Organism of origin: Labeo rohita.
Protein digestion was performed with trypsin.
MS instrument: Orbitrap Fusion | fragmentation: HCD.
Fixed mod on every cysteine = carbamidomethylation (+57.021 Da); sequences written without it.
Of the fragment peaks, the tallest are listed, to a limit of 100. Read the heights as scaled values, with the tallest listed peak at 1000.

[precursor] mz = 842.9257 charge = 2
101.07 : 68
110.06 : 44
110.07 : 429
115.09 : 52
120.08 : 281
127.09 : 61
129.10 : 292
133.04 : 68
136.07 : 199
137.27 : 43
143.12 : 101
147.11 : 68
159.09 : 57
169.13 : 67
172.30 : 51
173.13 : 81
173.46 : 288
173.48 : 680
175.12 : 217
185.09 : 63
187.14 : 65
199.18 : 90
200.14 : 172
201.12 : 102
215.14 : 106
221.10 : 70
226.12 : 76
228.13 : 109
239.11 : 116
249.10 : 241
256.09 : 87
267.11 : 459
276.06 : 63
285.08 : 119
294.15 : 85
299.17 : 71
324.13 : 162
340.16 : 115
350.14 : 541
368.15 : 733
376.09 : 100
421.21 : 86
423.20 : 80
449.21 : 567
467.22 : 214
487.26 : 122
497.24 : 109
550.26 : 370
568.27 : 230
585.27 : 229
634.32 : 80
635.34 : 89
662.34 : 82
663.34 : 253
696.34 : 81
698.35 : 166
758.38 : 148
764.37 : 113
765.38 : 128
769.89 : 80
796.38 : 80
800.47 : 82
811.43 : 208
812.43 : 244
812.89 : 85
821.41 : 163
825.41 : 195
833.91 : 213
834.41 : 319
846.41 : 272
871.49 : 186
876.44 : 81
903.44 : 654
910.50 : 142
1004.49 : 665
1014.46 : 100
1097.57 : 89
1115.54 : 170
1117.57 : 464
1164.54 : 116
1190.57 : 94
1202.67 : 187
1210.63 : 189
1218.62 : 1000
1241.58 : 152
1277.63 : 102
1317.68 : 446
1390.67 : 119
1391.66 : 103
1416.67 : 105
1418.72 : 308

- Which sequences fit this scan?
  [Acetyl]-SHTVTLTGPSPWGFR [secure]

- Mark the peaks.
  - 1218.62: y11
- 368.15: b3
- 1004.49: y9
- 903.44: y8
- 449.21: b4-H2O
- 350.14: b3-H2O
- 1117.57: y10
- 267.11: b2
- 1317.68: y12
- 110.07: imm H
- 550.26: b5-H2O
- 834.41: precursor-NH3²⁺
- 1418.72: y13
- 120.08: imm F
- 846.41: y7
- 663.34: b6-H2O
- 249.10: b2-H2O
- 568.27: b5
- 175.12: y1
- 467.22: b4
- 833.91: precursor-H2O²⁺
- 821.41: b8-H2O
- 239.11: a2
- 340.16: a3
- 215.14: internal TL
- 201.12: internal TV
- 662.34: y5
- 173.13: internal TV-CO
- 769.89: y14-NH3²⁺
- 187.14: internal TL-CO
- 185.09: internal PS
- 159.09: imm W

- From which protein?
  PDZ and LIM domain protein 4 (ROHU_019075, A0A498N9T2), residues 2 to 16 (other genes whose proteins hold it: 1).

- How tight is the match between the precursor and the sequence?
  The m/z should be 842.9257 in theory, so the error is 0.0 ppm.